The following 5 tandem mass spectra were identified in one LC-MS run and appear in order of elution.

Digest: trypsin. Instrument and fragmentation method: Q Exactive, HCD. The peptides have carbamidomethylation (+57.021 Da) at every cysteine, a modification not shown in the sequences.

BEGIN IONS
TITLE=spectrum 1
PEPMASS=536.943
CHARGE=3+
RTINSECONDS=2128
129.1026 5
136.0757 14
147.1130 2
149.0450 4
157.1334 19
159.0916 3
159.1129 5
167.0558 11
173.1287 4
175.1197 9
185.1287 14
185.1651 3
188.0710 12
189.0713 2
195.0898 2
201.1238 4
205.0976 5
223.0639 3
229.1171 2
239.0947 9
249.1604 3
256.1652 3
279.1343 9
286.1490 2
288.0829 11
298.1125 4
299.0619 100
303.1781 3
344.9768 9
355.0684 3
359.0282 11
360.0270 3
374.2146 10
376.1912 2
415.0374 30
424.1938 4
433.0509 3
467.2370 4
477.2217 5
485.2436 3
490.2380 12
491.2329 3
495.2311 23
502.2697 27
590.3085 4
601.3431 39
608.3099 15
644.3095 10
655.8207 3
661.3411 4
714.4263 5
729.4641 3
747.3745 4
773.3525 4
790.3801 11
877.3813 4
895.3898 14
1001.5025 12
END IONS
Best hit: GHSAAAIN(+0.98)GDIVQAQR - good
Molecular formula: C66H109N23O24 | Backbone bonds with an ion: 10 of 15
Assigned peaks: y5 at 601.3431, y4 at 502.2697, b6 at 495.2311, b7 at 608.3099, b10 at 895.3898, y9 at 1001.5025, N(+0.98)GD internal at 288.0829, y3 at 374.2146, y1 at 175.1197, b6-H2O at 477.2217, y6 at 714.4263, b10-H2O at 877.3813, b7-H2O at 590.3085, a6 at 467.2370, b5 at 424.1938, y2 at 303.1781, AAI internal at 256.1652, y4-NH3 at 485.2436, y2-NH3 at 286.1490, b2 at 195.0898

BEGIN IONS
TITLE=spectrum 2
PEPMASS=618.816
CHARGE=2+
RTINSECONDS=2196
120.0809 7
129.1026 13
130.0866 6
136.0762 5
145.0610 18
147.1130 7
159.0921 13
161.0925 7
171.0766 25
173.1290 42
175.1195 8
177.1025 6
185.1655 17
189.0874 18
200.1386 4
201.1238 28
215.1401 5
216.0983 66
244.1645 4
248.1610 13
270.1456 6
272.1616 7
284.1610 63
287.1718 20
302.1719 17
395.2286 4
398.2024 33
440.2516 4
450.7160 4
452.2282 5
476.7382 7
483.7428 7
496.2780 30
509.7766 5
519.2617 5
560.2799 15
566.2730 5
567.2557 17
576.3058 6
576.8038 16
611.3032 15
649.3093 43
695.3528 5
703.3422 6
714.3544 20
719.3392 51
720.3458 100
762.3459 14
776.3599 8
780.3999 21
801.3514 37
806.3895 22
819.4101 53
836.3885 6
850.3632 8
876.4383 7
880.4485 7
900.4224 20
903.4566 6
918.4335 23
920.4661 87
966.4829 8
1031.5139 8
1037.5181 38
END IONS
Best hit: SGAVTVATNMAGR picked at isotope +2 - firm
Molecular formula: C49H87N17O18S | Backbone bonds with an ion: 7 of 12
Assigned peaks: y7 at 720.3458, y9 at 920.4661, b3 at 216.0983, y8 at 819.4101, y6 at 649.3093, b5-H2O at 398.2024, b2 at 145.0610, y1 at 175.1195, AVT internal at 272.1616

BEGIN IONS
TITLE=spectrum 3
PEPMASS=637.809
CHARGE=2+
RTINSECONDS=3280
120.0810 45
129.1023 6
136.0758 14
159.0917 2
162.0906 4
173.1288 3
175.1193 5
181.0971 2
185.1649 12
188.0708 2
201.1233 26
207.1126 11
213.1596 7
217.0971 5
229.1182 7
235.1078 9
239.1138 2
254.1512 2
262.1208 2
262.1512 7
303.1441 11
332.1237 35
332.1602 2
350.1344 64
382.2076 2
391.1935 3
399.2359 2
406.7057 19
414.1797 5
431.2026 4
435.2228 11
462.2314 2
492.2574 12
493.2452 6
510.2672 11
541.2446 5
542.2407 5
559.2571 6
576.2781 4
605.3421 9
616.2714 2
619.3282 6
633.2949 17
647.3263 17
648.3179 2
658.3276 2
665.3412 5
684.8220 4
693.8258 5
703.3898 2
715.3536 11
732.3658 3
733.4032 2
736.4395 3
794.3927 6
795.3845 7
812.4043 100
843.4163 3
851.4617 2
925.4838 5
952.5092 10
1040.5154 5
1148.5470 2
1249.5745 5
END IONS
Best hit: FSDLPGVQQHF - firm
Molecular formula: C59H83N15O17 | Backbone bonds with an ion: 8 of 10
Assigned peaks: y7 at 812.4043, b3 at 350.1344, imm F at 120.0810, b3-H2O at 332.1237, DL-CO internal at 201.1233, y7^2+ at 406.7057, PGVQQH internal at 647.3263, y6 at 715.3536, PGVQQ internal at 510.2672, a2 at 207.1126, y2 at 303.1441, b2 at 235.1078, DL internal at 229.1182, y7-NH3 at 795.3845, y4 at 559.2571, b2-H2O at 217.0971, y9 at 1040.5154, y4-NH3 at 542.2407, y8 at 925.4838, y3-NH3 at 414.1797, y3 at 431.2026, y5 at 658.3276, PGVQ internal at 382.2076, PGV internal at 254.1512

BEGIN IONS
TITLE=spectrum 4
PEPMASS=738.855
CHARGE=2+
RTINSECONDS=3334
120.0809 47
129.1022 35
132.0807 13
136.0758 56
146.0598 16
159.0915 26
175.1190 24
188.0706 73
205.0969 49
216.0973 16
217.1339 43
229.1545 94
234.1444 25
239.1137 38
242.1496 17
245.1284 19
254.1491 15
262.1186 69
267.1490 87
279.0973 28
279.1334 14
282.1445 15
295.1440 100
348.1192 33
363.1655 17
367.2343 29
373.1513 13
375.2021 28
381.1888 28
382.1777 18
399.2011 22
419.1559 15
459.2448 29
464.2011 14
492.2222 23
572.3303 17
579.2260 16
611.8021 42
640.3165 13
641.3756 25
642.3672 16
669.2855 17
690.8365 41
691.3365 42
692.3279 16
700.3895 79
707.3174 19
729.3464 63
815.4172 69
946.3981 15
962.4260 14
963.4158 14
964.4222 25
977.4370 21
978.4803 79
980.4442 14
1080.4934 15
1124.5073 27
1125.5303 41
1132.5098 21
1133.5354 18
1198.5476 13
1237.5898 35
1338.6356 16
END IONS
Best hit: HTIFGEVLDDDSK picked at isotope +1 - good
Molecular formula: C64H98N16O24 | Backbone bonds with an ion: 7 of 12
Assigned peaks: prec-H2O^2+ at 729.3464, imm F at 120.0809, b2 at 239.1137, y1-H2O at 129.1022, y11 at 1237.5898, y10 at 1124.5073, y2 at 234.1444, y9 at 977.4370, y5 at 579.2260, y12 at 1338.6356, y4 at 464.2011

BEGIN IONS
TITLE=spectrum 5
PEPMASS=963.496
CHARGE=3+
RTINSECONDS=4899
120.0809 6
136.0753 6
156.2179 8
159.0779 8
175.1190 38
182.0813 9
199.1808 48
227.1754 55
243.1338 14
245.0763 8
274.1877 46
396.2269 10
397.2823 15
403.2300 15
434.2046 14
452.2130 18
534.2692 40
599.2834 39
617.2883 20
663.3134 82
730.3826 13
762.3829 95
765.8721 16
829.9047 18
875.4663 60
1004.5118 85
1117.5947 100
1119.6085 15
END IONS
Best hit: ILVALNKADM(+15.99)VDDDEILELVEMEVR - firm
Molecular formula: C124H210N30O44S2 | Backbone bonds with an ion: 12 of 24
Assigned peaks: y9 at 1117.5947, y6 at 762.3829, y8 at 1004.5118, y5 at 663.3134, y7 at 875.4663, b2 at 227.1754, a2 at 199.1808, y2 at 274.1877, y4 at 534.2692, y1 at 175.1190, b15^2+ at 829.9047, y3 at 403.2300, b4 at 397.2823, EI internal at 243.1338, DE internal at 245.0763